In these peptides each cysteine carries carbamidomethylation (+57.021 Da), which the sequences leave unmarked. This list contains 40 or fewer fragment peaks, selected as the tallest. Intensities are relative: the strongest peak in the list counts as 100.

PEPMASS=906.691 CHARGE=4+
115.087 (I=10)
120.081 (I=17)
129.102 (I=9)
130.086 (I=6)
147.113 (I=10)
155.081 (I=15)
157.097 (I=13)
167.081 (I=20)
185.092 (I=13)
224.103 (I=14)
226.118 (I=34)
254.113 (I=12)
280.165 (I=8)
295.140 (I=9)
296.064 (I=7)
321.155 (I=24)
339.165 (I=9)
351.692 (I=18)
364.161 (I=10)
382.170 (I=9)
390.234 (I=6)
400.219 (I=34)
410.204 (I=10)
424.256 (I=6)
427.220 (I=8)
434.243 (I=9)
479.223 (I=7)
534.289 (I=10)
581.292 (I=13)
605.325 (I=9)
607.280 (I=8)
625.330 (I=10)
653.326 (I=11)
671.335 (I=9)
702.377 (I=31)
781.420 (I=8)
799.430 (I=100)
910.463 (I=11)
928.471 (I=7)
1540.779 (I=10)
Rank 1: AGS[+79.9663]PSPQPSGELPRKDGADAVFPGPSLEPPAGSSGVK
Match confidence: 0.75
Alternatives: AGSPS[+79.9663]PQPSGELPRKDGADAVFPGPSLEPPAGSSGVK 0.15
These differ only in where the modification sits.
Source protein: Rho GTPase-activating protein 45 (ARHGAP45, Q92619)
Location: 21-57
Ion assignments for the leading candidate: 120.081: Imm-F; 129.102: y1-H2O; 130.086: y1-NH3; 147.113: y1; 155.081: int(PG); 157.097: int(GV); 167.081: int(PS-H2O); 185.092: int(PS); 226.118: int(PQ); 295.140: b4-H3PO4; 296.064: b3; 339.165: int(PGPS); 351.692: y8++; 382.170: b5-H3PO4; 390.234: y4; 400.219: y9++; 410.204: int(PSPQ); 427.220: int(PSLE); 479.223: b6-H3PO4; 534.289: y6; 581.292: int(PSGELP); 605.325: y7; 607.280: b7-H3PO4; 702.377: y8; 781.420: y9-H2O; 799.430: y9; 910.463: y10-H2O; 928.471: y10

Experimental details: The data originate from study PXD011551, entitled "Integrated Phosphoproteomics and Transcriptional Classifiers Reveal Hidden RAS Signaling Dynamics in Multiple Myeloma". The material is from Homo sapiens. Proteins were proteolysed with trypsin. The peptide ions were fragmented by HCD; the mass spectrometer was Q Exactive Plus.